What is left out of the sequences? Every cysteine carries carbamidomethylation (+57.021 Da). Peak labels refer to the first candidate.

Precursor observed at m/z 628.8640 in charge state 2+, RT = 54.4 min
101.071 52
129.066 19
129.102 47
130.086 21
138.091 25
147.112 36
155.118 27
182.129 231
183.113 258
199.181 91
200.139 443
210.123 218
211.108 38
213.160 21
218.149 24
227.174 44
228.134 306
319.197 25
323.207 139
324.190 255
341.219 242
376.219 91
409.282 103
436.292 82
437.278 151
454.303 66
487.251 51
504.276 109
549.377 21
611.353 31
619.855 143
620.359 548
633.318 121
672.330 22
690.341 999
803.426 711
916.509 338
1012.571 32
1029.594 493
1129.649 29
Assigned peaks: [(147.112, "y1"), (218.149, "y2"), (319.197, "y3"), (376.219, "y4"), (504.276, "y5"), (633.318, "y6"), (690.341, "y7"), (803.426, "y8"), (916.509, "y9"), (1029.594, "y10"), (228.134, "b2"), (341.219, "b3"), (454.303, "b4"), (129.102, "y1-H2O"), (130.086, "y1-NH3"), (487.251, "y5-NH3"), (672.330, "y7-H2O"), (1012.571, "y10-NH3"), (210.123, "b2-H2O"), (211.108, "b2-NH3"), (323.207, "b3-H2O"), (324.190, "b3-NH3"), (436.292, "b4-H2O"), (437.278, "b4-NH3"), (549.377, "b5-H2O"), (101.071, "a1"), (200.139, "a2"), (619.855, "precursor-H2O++"), (199.181, "internal-LL-CO"), (213.160, "internal-VL"), (227.174, "internal-LL")]
Shortlist:
1. QVLLIGEQGTAK (very high, 99%)
PTMs: none
Molecular formula: C55H97N15O18
Precursor error: -0.1 ppm
Explained intensity: 81%
Bond coverage: 10 of 11
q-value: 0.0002
Taxon: Drosophila melanogaster
Residues the ladder does not order: Q1-V2

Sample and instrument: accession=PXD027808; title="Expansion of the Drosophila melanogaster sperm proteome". The specimen is from Drosophila melanogaster. Experimental condition: strain: w1118; material: sperm from seminal vesicles; time: 7 days old; medium: cornmeal medium. Protease: trypsin. The mass spectrometer was Q Exactive.